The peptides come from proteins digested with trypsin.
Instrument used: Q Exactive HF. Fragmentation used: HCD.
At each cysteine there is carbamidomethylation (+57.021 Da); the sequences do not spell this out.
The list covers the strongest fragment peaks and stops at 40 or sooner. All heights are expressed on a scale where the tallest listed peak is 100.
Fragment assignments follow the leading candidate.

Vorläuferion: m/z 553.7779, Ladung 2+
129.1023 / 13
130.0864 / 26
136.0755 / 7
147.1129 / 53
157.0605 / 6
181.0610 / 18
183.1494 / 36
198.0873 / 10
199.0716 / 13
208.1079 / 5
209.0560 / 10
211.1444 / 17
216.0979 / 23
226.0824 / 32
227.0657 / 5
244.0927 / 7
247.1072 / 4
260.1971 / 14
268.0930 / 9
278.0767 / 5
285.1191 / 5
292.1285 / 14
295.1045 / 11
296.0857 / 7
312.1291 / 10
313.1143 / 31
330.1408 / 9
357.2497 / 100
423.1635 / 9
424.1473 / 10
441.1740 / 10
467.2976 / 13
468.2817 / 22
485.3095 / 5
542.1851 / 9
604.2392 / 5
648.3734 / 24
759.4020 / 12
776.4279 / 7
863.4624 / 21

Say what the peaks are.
[(129.1023, "y1-H2O"), (130.0864, "y1-NH3"), (136.0755, "imm Y"), (147.1129, "y1"), (183.1494, "int PI-CO"), (211.1444, "int PI"), (216.0979, "a2"), (226.0824, "b2-H2O"), (227.0657, "b2-NH3"), (244.0927, "b2"), (260.1971, "y2"), (292.1285, "int QY"), (312.1291, "int NSQ-H2O"), (313.1143, "b3-H2O"), (330.1408, "int NSQ"), (357.2497, "y3"), (441.1740, "b4-H2O"), (467.2976, "y4-H2O"), (468.2817, "y4-NH3"), (485.3095, "y4"), (604.2392, "b5-H2O"), (648.3734, "y5"), (759.4020, "y6-NH3"), (776.4279, "y6"), (863.4624, "y7")]

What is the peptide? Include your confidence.
ENSQYQPIK [0.99]

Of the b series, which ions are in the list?
b2.

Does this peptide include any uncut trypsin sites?
Count: 0.